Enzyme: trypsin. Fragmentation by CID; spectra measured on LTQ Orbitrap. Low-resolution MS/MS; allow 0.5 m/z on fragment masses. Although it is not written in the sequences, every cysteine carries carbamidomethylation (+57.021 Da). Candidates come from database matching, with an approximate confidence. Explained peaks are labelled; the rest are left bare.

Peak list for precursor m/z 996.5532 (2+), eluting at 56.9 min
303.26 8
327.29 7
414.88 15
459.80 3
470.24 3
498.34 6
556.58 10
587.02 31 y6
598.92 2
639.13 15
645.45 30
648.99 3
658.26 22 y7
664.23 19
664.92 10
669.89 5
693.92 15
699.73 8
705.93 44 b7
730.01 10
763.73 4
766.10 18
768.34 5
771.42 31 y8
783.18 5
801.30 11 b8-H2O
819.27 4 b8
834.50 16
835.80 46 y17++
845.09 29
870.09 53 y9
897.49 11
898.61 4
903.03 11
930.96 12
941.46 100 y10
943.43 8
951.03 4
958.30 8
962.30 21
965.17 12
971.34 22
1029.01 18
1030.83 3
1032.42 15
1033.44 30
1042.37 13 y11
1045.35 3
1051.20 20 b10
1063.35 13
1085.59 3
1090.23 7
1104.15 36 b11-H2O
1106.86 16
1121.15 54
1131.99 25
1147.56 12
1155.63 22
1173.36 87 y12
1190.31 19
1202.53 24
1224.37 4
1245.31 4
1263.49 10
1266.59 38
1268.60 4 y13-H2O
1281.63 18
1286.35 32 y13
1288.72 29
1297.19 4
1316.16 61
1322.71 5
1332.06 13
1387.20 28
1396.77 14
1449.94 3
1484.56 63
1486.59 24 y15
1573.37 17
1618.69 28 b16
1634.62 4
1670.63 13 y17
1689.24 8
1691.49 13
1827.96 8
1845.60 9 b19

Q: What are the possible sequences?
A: ASYPSTVLMTAVLANVAGVK
Assignment confidence: confident, 99%

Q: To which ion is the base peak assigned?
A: That peak, m/z 941.46, is y10: the last 10 residues (AVLANVAGVK), charge 1+.

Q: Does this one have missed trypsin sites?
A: No site was missed.

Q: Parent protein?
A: Histidinol dehydrogenase (hisD, A0A2T5IDB5), residues 120 to 139.